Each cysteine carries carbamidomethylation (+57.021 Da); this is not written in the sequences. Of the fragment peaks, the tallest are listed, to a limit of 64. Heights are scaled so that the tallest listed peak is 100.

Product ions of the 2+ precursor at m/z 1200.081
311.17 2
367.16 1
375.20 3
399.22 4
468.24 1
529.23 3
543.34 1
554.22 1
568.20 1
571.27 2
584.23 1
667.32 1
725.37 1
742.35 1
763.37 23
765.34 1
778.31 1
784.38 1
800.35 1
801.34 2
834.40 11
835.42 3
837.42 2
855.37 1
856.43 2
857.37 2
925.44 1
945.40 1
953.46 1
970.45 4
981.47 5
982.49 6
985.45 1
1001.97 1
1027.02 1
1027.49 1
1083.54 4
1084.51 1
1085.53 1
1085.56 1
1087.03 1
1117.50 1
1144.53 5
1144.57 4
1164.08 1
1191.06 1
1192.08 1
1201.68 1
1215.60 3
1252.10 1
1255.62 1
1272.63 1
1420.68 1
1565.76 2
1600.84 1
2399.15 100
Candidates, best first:
1. VEAVDGGGDGLLTAYFAPQYEAR (prob. 0.99)
Monoisotopic mass: 2398.1441 Da | Backbone bonds with an ion: 12 of 22 | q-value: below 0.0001 | From protein: peptidoglycan lytic exotransglycosylase (CCNA_03856, A0A0H3CDC9) | Position in protein: 122-144
Assigned peaks: y3+ 375.20; b4+ 399.22; b6+ 571.27; b8-H2O+ 667.32; y6+ 763.37; b9+ 800.35; y7+ 834.40; b10+ 857.37; b11+ 970.45; y8+ 981.47; b12+ 1083.54; y9+ 1144.53; prec-H2O++ 1191.06; y10+ 1215.60; b14+ 1255.62; b16+ 1565.76; prec+ 2399.15

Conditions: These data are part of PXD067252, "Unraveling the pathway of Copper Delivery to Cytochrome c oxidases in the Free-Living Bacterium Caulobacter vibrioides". Sample source (organism): Caulobacter vibrioides NA1000. Experimental condition: strain: NA1000; material: whole cells. Digestion protease: trypsin. The instrument in this experiment was timsTOF Pro.